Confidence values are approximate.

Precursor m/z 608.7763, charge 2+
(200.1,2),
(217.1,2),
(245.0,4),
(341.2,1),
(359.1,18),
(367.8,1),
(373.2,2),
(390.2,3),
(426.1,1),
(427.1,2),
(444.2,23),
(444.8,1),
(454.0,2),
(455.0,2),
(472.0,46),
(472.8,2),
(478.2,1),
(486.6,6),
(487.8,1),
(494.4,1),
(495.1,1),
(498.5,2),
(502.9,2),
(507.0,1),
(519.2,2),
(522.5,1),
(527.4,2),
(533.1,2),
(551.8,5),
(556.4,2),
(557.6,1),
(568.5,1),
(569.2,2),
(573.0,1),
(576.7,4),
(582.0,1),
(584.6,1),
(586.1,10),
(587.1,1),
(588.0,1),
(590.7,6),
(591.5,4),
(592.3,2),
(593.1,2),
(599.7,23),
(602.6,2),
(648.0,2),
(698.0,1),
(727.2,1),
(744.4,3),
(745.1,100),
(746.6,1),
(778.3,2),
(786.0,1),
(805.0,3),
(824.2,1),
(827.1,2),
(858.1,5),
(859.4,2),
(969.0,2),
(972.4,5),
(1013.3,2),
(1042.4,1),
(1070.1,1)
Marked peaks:
ion	m/z
b2	245.0
b3	359.1
y3	390.2
a4	444.2
b4	472.0
y8 2+	486.6
y4	519.2
b5	569.2
parent-H2O 2+	599.7
y6	745.1
b7	827.1
y8	972.4
Ranking:
#1 DENLPEETNR (confidence 0.99)
Backbone bonds with an ion: 6 of 9
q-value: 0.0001
Stretches of unproven order: D1-E2, T8-R10

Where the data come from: Proteolysis: trypsin. Instrument: Orbitrap Fusion Lumos (fragmentation by CID). Fragment masses are of low resolution, good to about 0.5 m/z.